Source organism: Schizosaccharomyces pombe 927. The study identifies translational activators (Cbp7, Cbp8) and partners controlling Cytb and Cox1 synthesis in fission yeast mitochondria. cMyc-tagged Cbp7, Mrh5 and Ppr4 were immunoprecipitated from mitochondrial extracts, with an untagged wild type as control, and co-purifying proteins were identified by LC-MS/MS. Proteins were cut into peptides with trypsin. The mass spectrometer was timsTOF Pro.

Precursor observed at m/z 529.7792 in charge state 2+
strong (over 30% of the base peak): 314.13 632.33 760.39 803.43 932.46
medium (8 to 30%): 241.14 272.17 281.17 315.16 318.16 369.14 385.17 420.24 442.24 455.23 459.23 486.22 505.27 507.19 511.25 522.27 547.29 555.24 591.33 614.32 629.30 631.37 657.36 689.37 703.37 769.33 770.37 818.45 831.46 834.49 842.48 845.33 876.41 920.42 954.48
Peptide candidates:
#1 NALGAPDTATK (90%)
Elemental formula: C44H75N13O17
Theoretical neutral mass: 1057.5404 Da
Precursor mass error: +3.3 ppm
Taxon: Schizosaccharomyces pombe
Measured neutral mass: 1057.544 Da
Residues the ladder does not order: N1-L3, P6-D7, T8-K11
Explained peaks:
y8: 760.39
y6: 632.33
internal-PDT: 314.13
y7: 703.37
y4: 420.24
y6-H2O: 614.32
internal-APDT: 385.17
internal-PDTAT: 486.22